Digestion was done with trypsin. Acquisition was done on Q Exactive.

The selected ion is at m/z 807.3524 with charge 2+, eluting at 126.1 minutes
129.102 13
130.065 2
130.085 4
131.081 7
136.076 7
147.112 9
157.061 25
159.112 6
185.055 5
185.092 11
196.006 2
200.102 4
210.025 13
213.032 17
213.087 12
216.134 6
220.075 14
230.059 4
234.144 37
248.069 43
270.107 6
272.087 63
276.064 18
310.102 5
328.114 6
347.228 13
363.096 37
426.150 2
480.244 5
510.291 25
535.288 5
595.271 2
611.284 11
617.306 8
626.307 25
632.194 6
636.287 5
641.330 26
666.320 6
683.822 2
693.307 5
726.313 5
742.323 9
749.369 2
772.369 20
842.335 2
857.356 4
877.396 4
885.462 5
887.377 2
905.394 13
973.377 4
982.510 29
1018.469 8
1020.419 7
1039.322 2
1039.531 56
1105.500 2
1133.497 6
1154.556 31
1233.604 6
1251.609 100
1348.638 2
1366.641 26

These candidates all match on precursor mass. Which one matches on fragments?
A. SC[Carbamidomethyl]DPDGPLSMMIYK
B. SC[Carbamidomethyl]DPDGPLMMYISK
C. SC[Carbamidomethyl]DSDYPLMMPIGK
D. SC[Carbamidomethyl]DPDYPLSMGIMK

B fits best.

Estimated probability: 99%
Fragment matches: 147.112 [y1] | 234.144 [y2] | 347.228 [y3] | 510.291 [y4] | 641.330 [y5] | 772.369 [y6] | 885.462 [y7] | 982.510 [y8] | 1039.531 [y9] | 1154.556 [y10] | 1251.609 [y11] | 626.307 [y11^2] | 1366.641 [y12] | 683.822 [y12^2] | 248.069 [b2] | 363.096 [b3] | 632.194 [b6] | 842.335 [b8] | 973.377 [b9] | 129.102 [y1-18] | 130.085 [y1-17] | 216.134 [y2-18] | 1233.604 [y11-18] | 617.306 [y11-18^2] | 230.059 [b2-18] | 220.075 [a2] | 185.092 [int DP-28] | 213.087 [int DP] | 270.107 [int PDG] | 276.064 [int C[Carbamidomethyl]D] | 328.114 [int DPD] | 426.150 [int MMY] | 480.244 [int PDGPL] | 611.284 [int PDGPLM] | 636.287 [int PLMMY] | 749.369 [int PLMMYI] | 136.076 [immonium Y]